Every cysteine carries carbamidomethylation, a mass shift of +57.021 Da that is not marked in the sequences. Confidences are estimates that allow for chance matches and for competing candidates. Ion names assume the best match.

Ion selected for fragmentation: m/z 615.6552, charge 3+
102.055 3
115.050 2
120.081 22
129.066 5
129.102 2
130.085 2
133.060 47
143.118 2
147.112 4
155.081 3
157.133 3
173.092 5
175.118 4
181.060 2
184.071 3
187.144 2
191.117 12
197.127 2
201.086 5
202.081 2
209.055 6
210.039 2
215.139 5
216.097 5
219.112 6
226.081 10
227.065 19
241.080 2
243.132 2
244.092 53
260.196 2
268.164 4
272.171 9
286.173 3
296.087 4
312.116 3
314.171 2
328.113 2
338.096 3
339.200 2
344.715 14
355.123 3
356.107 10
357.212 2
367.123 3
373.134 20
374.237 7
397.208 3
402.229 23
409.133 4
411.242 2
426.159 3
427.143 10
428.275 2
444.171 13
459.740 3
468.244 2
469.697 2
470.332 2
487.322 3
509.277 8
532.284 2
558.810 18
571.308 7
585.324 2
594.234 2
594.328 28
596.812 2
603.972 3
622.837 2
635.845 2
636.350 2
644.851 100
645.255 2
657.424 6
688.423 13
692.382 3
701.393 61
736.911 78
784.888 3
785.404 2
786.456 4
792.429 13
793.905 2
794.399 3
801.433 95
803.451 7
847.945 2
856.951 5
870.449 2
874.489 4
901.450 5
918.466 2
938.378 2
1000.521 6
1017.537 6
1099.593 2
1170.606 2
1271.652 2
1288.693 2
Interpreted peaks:
ion	m/z
immonium E	102.055
immonium F	120.081
int. TA-18	155.081
int. TA	173.092
y1	175.118
int. IT-28	187.144
int. IT-18	197.127
int. EA	201.086
int. IT	215.139
a2	216.097
b2-18	226.081
b2-17	227.065
b2	244.092
int. AIT-18	268.164
y2	272.171
int. AIT	286.173
int. EAI	314.171
y5^2	344.715
b3-18	355.123
b3-17	356.107
int. AITA	357.212
b3	373.134
y6^2	402.229
y3-17	411.242
b4-18	426.159
b4-17	427.143
y3	428.275
b4	444.171
y7^2	459.740
y8^2	509.277
int. DFLR	532.284
y9^2	558.810
y10-18^2	585.324
y10^2	594.328
y11-18^2	635.845
y11-18^2 iso1	636.350
y11^2	644.851
y5	688.423
y12-18^2	692.382
y12^2	701.393
y13^2	736.911
y14-18^2	792.429
y14^2	801.433
y6	803.451
y15-17^2	856.951
y7-17	901.450
y8-17	1000.521
y8	1017.537
y9-17	1099.593
y11	1288.693
Putative peptide: DQEAITAVVDDFLRPR
Posterior probability: 99%
Also possible: n/a
Mods: none
Molecular formula: C80H129N23O27
Monoisotopic mass: 1843.9428 Da
Precursor mass error: +0.5 ppm
Intensity explained: 78%
Order taken from the database: D1-Q2, F12-L13

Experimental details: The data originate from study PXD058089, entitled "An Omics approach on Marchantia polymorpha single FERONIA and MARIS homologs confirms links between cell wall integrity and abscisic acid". Sample species: Marchantia polymorpha. The sample: run type: fraction series; material: thallus with rhizoids; pooled conditions: Tak-1, Tak-2, Mpfer-1, Mpmri-1; extract: strong cation exchange fractionation; fraction: SCX fraction 8. The peptides come from proteins digested with trypsin. Note that the data were acquired on Q Exactive Plus with HCD fragmentation.